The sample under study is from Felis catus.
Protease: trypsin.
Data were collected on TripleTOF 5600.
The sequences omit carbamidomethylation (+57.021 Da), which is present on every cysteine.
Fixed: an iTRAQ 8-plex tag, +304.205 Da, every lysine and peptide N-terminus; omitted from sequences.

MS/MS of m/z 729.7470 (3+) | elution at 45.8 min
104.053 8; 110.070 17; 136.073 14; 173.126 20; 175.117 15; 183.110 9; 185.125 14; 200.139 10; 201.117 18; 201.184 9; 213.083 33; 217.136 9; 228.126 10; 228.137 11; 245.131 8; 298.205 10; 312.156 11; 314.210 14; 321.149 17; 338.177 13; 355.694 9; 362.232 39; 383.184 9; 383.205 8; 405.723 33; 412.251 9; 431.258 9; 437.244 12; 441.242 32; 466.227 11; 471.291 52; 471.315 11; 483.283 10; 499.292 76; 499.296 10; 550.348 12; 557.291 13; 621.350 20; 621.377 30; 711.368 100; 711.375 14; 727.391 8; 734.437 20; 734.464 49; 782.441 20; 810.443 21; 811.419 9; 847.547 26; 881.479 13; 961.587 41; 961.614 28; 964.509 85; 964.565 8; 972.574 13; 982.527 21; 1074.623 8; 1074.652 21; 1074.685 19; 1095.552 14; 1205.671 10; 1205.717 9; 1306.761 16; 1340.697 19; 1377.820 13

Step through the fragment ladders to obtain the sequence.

For precursor m/z 729.7470 and charge 3+: neutral mass 2186.219 Da.

y series, reading in from the C-terminus, initial value water plus a proton (19.018):
y1 175.117: +156.099 = R
y2 338.177: +163.060 = Y
y3 437.244: +99.067 = V
y5 621.377: +184.133 = a gap that may be A + L/I (this step gives no order)
y6 734.464: +113.087 = L/I
y7 847.547: +113.083 = L/I
y8 961.587: +114.040 = N
y9 1074.652: +113.065 = L/I
Spacing between the final y ion and MH+: 1112.57 = residues not identified by this step

b ladder as read from the N-terminus, with a proton (1.007) as the base:
b1 362.232: +361.225 = G with the terminal +304.21
b2 499.292: +137.060 = H
b4 711.375: +212.083 = a gap that may be D + P (this step gives no order)
b5 810.443: +99.068 = V
b6 881.479: +71.036 = A
b7 982.527: +101.048 = T
b 1340.697: +358.170 = residues not identified by this step

Joining the ladders at b 982.527 and y 1074.652: 131.05 = M

These singly charged ions give only part of the sequence: GH<212.083>VATMLNLL<184.133>VYR. I and L are not distinguished.

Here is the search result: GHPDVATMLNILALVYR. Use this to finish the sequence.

PD weighs 212.080, for the gap of 212.083.
AL weighs 184.121, for the gap of 184.133.
Whole peptide: calculated 2186.219 Da, measured 2186.219.

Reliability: 99%
Fragment matches:
104.053  imm M
110.070  imm H
136.073  imm Y
175.117  y1
217.136  internal-ML-CO
245.131  internal-ML
312.156  internal-PDV
338.177  y2
362.232  b1
405.723  b5++
437.244  y3
441.242  b6++
471.291  a2
499.292  b2
557.291  b8++
621.377  y5
711.375  b4
727.391  b11++
734.464  y6
810.443  b5
847.547  y7
881.479  b6
961.587  y8
964.509  b7-H2O
982.527  b7
1074.652  y9
1095.552  b8-H2O
1205.717  y10
1306.761  y11
1340.697  b10
1377.820  y12